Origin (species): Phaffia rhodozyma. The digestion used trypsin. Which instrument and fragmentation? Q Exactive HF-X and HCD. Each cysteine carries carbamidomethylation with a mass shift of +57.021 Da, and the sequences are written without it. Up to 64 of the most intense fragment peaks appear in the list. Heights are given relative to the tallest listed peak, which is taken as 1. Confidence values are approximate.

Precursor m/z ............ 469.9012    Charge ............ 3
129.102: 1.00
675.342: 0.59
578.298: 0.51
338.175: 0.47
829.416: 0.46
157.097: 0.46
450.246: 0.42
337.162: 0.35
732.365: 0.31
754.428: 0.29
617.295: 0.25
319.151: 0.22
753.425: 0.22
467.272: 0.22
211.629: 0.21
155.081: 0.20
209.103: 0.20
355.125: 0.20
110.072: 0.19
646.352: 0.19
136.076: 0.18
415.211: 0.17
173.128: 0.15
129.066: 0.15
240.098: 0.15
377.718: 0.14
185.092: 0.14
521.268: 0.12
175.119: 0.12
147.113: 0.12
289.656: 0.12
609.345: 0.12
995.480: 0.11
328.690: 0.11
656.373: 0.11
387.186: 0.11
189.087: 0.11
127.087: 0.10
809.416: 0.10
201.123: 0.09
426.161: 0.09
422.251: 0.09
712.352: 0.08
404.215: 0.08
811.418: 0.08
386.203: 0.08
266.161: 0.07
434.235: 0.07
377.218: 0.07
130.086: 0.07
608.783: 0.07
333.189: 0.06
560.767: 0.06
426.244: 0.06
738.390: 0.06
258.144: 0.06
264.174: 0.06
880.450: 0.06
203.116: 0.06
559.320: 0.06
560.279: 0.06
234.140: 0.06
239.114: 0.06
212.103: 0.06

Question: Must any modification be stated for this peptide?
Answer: Yes, as follows: a diglycine remnant of ubiquitin on K8.

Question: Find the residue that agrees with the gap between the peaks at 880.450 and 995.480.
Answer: The separation is 115.030, consistent with aspartate (D) at residue mass 115.027.

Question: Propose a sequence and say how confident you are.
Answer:
1. GVQQDAYK(gg)QEK [0.99]

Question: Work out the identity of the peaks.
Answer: y1 +K = 147.113, y3 +QE = 404.215, y4 +K(gg) = 646.352, y5 +Y = 809.416, y6 +A = 880.450, y7 +D = 995.480, b2 +GV = 157.097, y1-NH3 = 130.086, y2-H2O = 258.144, y3-H2O = 386.203, y3-NH3 = 387.186, y9-H2O^2 = 617.295, a2 = 129.102, imm(Y) = 136.076

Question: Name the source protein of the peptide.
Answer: Uncharacterized protein (A0A0F7SV79), residues 110 to 120.